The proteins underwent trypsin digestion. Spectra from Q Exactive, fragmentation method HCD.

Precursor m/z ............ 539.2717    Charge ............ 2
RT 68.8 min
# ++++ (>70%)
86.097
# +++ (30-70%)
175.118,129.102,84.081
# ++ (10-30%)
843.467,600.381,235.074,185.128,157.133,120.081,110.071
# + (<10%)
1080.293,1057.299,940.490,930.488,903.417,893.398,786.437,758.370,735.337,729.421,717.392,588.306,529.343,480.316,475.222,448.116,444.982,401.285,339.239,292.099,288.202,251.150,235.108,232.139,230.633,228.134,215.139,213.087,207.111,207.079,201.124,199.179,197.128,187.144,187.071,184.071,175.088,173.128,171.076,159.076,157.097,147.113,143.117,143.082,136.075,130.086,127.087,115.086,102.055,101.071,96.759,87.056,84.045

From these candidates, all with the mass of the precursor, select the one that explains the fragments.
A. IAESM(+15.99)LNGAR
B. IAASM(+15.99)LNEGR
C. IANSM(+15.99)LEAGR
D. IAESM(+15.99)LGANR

It is B, IAASM(+15.99)LNEGR. Matched b and y fragment ions: 4 for A, 8 for B, 5 for C and 4 for D.

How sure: 0.99
Explained peaks:
y1: 175.118
y2: 232.139
y4: 475.222
y5: 588.306
y6: 735.337
y8: 893.398
b2: 185.128
b9: 903.417
y7-CH4SO: 758.370
a2: 157.133
imm E-H2O: 84.045
imm L/I: 86.097
imm N: 87.056
imm E: 102.055